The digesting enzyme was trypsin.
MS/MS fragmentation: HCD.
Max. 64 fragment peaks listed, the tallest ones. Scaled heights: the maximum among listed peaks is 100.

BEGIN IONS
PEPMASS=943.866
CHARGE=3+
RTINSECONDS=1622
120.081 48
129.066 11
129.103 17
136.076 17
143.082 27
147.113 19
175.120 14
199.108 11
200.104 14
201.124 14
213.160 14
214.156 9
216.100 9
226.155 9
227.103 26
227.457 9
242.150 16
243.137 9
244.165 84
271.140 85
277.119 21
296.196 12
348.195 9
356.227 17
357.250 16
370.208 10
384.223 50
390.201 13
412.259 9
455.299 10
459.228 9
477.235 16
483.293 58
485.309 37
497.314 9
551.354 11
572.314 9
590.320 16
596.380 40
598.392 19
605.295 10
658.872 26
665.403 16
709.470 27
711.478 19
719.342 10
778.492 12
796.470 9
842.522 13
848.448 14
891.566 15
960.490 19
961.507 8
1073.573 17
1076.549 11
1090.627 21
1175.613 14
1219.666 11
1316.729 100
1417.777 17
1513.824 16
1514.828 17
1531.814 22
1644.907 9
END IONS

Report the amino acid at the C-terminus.
Lysine (K)

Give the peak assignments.
120.081 -> imm. F | 129.066 -> GA internal | 129.103 -> y1-H2O | 143.082 -> b2 | 147.113 -> y1 | 199.108 -> TP internal | 200.104 -> AQ internal | 201.124 -> IS internal | 213.160 -> IV internal | 214.156 -> QI-CO internal | 216.100 -> NT internal | 226.155 -> y2-H2O | 227.103 -> PE internal | 242.150 -> QI internal | 244.165 -> y2 | 271.140 -> b3 | 277.119 -> FE internal | 348.195 -> SLF internal | 356.227 -> a4 | 357.250 -> y3 | 384.223 -> b4 | 390.201 -> LFE internal | 412.259 -> AQIV internal | 455.299 -> a5 | 477.235 -> SLFE internal | 483.293 -> b5 | 485.309 -> y5 | 596.380 -> b6 | 598.392 -> y6 | 658.872 -> y12++ | 711.478 -> y7 | 719.342 -> PEFTML internal | 842.522 -> y8 | 891.566 -> b9-H2O | 1090.627 -> y10 | 1219.666 -> y11 | 1316.729 -> y12 | 1417.777 -> y13 | 1531.814 -> y14 | 1644.907 -> y15

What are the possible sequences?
{"AAQIVLISLFELNTPEFTMLLGALPK": 0.99}

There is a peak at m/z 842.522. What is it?
m/z 842.522 is due to y8, that is, the last 8 residues (MLLGALPK), charge 1+.

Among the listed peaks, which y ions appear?
y1, y2, y3, y5, y6, y7, y8, y10, y11, y12, y13, y14 and y15.